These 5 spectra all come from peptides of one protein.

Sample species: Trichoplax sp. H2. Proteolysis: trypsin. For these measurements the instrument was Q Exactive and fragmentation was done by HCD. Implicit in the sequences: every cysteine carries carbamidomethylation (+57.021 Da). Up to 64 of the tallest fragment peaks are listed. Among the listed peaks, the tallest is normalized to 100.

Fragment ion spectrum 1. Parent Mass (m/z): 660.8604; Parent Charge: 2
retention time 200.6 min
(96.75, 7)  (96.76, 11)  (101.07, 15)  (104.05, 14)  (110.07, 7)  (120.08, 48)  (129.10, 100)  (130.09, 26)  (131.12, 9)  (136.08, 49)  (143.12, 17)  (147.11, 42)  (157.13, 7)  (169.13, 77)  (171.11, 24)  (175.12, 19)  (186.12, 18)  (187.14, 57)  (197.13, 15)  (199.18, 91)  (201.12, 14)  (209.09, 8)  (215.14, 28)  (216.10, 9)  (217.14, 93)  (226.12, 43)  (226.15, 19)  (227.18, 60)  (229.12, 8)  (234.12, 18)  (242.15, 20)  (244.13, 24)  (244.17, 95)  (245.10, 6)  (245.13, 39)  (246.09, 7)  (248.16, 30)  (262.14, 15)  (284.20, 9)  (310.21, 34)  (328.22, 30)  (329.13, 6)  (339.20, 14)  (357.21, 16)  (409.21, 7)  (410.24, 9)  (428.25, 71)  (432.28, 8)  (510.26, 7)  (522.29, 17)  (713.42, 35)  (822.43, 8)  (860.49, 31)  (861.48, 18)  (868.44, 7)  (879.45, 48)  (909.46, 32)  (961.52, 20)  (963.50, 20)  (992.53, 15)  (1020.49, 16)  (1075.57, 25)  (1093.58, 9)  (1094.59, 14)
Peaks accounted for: 101.07 Imm-Q; 120.08 Imm-F; 129.10 y1-H2O; 130.09 y1-NH3; 143.12 a2; 147.11 y1; 171.11 b2; 248.16 y2; 284.20 b3; 432.28 y4; 510.26 y9-H2O++; 909.46 y8; 1020.49 y9-NH3
Best match: LGLQNDTFALTK - good

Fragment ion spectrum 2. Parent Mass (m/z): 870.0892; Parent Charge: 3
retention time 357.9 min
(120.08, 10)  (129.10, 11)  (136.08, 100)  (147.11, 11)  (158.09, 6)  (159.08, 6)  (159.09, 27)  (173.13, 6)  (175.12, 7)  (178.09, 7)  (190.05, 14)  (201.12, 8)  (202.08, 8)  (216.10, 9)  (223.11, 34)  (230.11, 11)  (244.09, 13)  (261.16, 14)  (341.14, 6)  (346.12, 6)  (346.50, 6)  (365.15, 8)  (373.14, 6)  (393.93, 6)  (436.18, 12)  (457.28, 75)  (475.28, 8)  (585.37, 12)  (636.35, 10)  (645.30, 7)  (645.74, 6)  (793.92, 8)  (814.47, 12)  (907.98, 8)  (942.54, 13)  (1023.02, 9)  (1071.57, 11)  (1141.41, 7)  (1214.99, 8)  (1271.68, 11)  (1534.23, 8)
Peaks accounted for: 129.10 y1-H2O; 136.08 Imm-Y; 147.11 y1; 159.09 Imm-W; 173.13 internal-SL-CO; 201.12 internal-SL; 202.08 internal-SN; 223.11 a2; 230.11 internal-QT; 261.16 y2; 365.15 b3; 436.18 b4; 457.28 y4; 585.37 y5; 636.35 y12++; 793.92 y14++; 814.47 y7; 907.98 y16++; 942.54 y9; 1023.02 y18++; 1071.57 y10; 1271.68 y12
Best match: YSNAQTEDLWESLEGATQKPVNK - firm

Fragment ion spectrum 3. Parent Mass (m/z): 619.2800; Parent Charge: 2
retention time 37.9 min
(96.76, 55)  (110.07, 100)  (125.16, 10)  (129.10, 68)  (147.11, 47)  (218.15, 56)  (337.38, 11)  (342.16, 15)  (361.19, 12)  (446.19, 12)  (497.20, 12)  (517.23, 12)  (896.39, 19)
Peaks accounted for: 110.07 Imm-H; 129.10 y1-H2O; 147.11 y1; 218.15 y2; 342.16 b3; 446.19 b8++; 517.23 y9++; 896.39 y8
Best match: FGHTETM(ox)AEAK - firm

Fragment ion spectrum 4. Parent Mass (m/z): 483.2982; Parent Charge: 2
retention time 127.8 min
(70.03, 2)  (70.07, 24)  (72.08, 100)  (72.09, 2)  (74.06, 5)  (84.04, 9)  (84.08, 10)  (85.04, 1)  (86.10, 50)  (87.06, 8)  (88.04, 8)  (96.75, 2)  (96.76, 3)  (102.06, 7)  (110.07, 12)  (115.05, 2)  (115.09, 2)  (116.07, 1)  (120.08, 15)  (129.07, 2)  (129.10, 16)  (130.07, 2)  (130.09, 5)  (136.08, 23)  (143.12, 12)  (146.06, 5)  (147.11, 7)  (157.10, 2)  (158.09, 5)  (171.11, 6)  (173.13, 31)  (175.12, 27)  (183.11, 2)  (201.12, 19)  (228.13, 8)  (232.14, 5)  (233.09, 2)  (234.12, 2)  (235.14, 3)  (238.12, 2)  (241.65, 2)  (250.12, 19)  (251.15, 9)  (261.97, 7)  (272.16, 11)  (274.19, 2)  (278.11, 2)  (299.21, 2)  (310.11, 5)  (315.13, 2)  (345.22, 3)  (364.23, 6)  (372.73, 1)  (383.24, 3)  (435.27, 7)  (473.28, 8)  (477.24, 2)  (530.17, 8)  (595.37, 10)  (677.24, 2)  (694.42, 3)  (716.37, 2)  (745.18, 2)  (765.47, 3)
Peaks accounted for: 72.08 Imm-V; 86.10 Imm-L/I; 110.07 Imm-H; 143.12 internal-AV-CO; 158.09 y1-NH3; 171.11 internal-AV; 173.13 a2; 175.12 y1; 183.11 b2-H2O; 201.12 b2; 232.14 y2; 241.65 y4++; 251.15 internal-LH; 272.16 b3; 345.22 y3; 364.23 internal-LHL; 383.24 y7++; 595.37 y5; 765.47 y7
Best match: SLAVLHLGR - firm

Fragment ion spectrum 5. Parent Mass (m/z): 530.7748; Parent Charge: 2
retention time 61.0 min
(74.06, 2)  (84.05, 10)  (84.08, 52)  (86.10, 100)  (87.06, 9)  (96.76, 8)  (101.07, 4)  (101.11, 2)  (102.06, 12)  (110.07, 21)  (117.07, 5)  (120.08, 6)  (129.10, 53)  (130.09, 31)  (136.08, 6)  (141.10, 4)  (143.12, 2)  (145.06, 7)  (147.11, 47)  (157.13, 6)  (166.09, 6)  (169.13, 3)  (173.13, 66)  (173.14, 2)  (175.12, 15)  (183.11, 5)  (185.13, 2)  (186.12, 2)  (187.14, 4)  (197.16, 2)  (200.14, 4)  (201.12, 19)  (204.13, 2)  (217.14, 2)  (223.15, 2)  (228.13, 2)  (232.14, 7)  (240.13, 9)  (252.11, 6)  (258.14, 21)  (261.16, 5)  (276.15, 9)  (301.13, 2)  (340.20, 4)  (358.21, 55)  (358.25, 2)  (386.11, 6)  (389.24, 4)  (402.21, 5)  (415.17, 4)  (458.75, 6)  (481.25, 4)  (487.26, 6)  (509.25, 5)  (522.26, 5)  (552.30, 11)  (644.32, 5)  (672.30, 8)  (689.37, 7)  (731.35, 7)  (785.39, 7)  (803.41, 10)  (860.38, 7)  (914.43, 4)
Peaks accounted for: 84.05 Imm-E-H2O; 84.08 Imm-K-NH3; 86.10 Imm-L/I; 87.06 Imm-N; 101.11 Imm-K; 102.06 Imm-E; 110.07 Imm-H; 117.07 a2; 129.10 y1-H2O; 130.09 y1-NH3; 136.08 Imm-Y; 145.06 b2; 147.11 y1; 200.14 internal-LN-CO; 228.13 internal-LN; 240.13 b3-H2O; 252.11 internal-NH; 258.14 b3; 276.15 y2; 301.13 internal-HY; 389.24 y3; 402.21 y6++; 415.17 internal-NHY; 458.75 y7++; 481.25 a5; 487.26 y8++; 509.25 b5; 522.26 p-NH3++; 552.30 y4; 644.32 a6; 672.30 b6; 689.37 y5; 785.39 b7; 803.41 y6; 914.43 b8
Best match: SGLNHYLEK - firm

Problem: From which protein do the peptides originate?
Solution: Aminopeptidase (TRIADDRAFT_22803, B3RRX5, Trichoplax adhaerens).

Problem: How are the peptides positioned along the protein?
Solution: SGLNHYLEK (422-430), YSNAQTEDLWESLEGATQKPVNK (433-455), LGLQNDTFALTK (579-590), SLAVLHLGR (670-678), FGHTETMAEAK (679-689).

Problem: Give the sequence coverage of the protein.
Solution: Together they cover 64 out of 881 residues (7%).